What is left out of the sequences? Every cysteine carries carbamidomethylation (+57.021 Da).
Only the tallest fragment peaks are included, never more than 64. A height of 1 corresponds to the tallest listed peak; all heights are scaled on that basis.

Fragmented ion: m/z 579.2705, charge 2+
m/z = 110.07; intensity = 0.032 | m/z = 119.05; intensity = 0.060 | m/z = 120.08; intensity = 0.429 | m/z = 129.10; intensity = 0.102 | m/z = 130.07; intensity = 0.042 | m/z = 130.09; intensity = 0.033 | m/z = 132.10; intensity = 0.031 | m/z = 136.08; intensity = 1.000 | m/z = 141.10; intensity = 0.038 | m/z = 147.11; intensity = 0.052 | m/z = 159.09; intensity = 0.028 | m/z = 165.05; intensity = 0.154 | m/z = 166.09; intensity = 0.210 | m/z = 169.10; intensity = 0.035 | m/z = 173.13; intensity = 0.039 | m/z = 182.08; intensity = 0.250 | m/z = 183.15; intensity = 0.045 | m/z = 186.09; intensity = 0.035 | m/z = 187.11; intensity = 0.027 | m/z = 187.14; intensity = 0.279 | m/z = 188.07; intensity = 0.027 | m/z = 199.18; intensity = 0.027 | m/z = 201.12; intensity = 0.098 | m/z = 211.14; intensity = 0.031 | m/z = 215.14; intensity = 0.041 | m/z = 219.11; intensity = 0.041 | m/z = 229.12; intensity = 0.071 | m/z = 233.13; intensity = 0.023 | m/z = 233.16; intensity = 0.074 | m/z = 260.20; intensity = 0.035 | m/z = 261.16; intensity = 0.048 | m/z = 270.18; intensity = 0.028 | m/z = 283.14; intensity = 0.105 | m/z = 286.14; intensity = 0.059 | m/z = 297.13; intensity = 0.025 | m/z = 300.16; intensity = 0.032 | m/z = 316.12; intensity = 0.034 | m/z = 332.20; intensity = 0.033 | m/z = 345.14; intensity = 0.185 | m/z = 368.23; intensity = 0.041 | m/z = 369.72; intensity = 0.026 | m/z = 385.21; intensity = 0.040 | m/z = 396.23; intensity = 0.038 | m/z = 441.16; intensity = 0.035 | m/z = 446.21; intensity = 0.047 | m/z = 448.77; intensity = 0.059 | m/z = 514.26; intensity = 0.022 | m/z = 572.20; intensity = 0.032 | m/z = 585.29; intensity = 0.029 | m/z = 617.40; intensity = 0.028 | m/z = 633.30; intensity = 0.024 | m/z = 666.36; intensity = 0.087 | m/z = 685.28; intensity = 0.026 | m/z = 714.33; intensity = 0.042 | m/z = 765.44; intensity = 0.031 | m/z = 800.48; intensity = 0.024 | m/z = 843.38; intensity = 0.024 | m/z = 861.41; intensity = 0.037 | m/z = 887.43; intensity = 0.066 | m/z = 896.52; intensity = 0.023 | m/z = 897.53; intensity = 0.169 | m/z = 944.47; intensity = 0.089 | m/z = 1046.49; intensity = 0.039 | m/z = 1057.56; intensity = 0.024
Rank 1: VEAEDLGVYY
Match probability: 70%
Also possible: something unlisted - 30%
Observed mass: 1156.526 Da
What each peak is: 136.08 (Imm-Y), 182.08 (y1), 201.12 (a2), 229.12 (b2), 270.18 (internal-LGV), 286.14 (internal-DLG), 300.16 (b3), 316.12 (internal-AED), 345.14 (y2), 385.21 (internal-DLGV), 714.33 (b7)

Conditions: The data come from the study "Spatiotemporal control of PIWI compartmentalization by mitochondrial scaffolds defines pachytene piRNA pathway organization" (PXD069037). The biological source of the sample is Mus musculus. The study asks how the mitochondrial scaffold protein ASZ1 organises pachytene piRNA biogenesis. ASZ1 was immunoprecipitated from adult wild-type mouse testes, with rabbit IgG as the control, and co-purifying proteins were identified by mass spectrometry. Recorded for this sample: material: testis; genotype: wild type; time: adult; extract: immunoprecipitate. The protein sample was treated with trypsin for digestion. Tandem mass spectra were obtained on Q Exactive. Where isotope peaks gave a fragment's charge, it was converted to its singly charged m/z.